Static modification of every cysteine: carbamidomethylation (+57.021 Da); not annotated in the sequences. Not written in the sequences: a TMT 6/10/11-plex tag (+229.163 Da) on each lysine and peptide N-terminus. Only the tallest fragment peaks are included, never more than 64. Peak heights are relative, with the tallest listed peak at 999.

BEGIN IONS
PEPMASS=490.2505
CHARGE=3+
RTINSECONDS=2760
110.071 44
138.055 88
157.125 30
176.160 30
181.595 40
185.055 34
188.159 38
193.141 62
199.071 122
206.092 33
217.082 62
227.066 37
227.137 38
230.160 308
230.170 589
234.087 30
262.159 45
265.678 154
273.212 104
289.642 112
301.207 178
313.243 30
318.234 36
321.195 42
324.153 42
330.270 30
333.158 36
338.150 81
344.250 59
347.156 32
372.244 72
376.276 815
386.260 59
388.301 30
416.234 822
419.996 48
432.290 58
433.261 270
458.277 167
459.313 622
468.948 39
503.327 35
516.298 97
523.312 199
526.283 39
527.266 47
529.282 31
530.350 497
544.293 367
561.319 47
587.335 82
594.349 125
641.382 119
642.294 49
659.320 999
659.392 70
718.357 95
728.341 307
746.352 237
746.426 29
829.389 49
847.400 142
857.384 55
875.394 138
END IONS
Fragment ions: {"376.276": "y1 +K", "523.312": "y2 +M(+15.99)", "262.159": "y2²⁺", "594.349": "y3 +A", "301.207": "b1 +A", "416.234": "b2 +D", "544.293": "b3 +Q", "659.320": "b4 +D", "746.352": "b5 +S", "875.394": "b6 +E", "459.313": "y2-CH4SO", "230.160": "y2-CH4SO²⁺", "530.350": "y3-CH4SO", "659.392": "y4-CH4SO", "746.426": "y5-CH4SO", "526.283": "b3-H2O", "642.294": "b4-NH3", "728.341": "b5-H2O", "857.384": "b6-H2O", "273.212": "a1", "516.298": "a3", "718.357": "a5", "847.400": "a6", "199.071": "SE-H2O internal", "217.082": "SE internal", "230.170": "whole tag"}
Proposed peptide: ADQDSEAM(+15.99)K
Confidence: high, 99%
Formula: C54[13C]8H103N13[15N]2O23S
Precursor mass error: +1.1 ppm
Measured neutral mass: 1467.730 Da
Residues the ladder does not order: none

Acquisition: Taxon: Sus scrofa domesticus. Sample conditions: material: lung tissue; tmt mix: control and hydrogen sulfide inhalation lung samples; fraction: fraction 4. Digestion was done with trypsin. The measurements used Orbitrap Fusion Lumos as the mass spectrometer and HCD for fragmentation.